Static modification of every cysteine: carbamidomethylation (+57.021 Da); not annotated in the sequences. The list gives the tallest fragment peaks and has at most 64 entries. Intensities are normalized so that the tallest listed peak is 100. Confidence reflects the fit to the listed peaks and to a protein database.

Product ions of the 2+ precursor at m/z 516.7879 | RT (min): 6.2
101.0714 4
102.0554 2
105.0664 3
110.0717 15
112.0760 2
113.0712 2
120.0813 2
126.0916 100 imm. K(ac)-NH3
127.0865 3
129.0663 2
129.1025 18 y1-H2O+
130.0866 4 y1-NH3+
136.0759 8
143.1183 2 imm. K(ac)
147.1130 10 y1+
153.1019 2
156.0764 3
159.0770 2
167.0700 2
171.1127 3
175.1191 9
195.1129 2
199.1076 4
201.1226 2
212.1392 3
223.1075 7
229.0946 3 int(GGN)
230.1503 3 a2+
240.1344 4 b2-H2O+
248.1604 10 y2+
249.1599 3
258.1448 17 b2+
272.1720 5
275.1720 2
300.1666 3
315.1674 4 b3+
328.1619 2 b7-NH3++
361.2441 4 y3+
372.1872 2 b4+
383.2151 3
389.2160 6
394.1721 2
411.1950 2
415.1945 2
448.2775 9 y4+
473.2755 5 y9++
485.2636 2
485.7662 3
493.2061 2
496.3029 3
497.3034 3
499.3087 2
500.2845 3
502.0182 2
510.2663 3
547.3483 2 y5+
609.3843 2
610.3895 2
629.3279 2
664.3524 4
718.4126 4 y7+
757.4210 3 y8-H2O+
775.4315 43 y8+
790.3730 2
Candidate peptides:
  SK[Acetyl]GGNVSLTK (firm, 99%)
Elemental formula: C43H77N13O16
Share of listed intensity explained: 63%
Cleavages seen: 9 of 9
Neutral mass: 1031.561 Da
Specificity: one end was not made by the enzyme

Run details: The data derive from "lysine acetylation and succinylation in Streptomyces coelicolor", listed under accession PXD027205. Taxonomy: Streptomyces coelicolor. Conditions of this sample: strain: M145; material: mycelium cells; medium: TSB with 50 mM glucose; time: log phase, 2 days. Protease for the digest: trypsin. Instrument: Q Exactive HF-X (fragmentation by HCD).